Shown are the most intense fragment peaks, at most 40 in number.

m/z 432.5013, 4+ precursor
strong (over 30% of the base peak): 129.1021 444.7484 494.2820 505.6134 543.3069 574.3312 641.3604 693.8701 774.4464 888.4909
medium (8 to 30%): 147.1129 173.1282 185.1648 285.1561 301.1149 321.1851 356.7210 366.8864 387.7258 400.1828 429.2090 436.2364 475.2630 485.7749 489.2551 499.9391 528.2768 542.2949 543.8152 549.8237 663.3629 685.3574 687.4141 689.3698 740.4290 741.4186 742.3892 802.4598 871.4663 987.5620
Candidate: VLKGQDVVNSIVRGDK (0.99)
Chemical formula: C74H131N23O24 | Precursor mass error: +1.4 ppm | Intensity explained: 78% | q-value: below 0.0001 | Taxon: Akkermansia muciniphila | Precursor neutral mass: 1725.976 Da
Matched peaks:
129.10,y1-H2O
147.11,y1
185.16,a2
301.11,internal GQD
321.19,b6++
387.73,y7++
400.18,internal GQDV
429.21,internal KGQD
436.24,y8-NH3++
444.75,y8++
475.26,y4
485.77,y9-NH3++
494.28,y9++
505.61,y14+++
543.31,y15+++
543.82,y10++
574.33,y5
641.36,b6
685.36,y13-NH3++
687.41,y6
693.87,y13++
740.43,b7
774.45,y7
871.47,y8-NH3
888.49,y8
987.56,y9

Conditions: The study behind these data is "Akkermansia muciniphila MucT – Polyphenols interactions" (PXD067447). Taxon: Akkermansia muciniphila ATCC BAA-835. Sample details: strain: MucT (ATCC BAA-835); material: cells; medium: basal medium; treatment: vehicle control; time: 12 h. enzyme=trypsin. Instrument and fragmentation method: Orbitrap Exploris 480, HCD.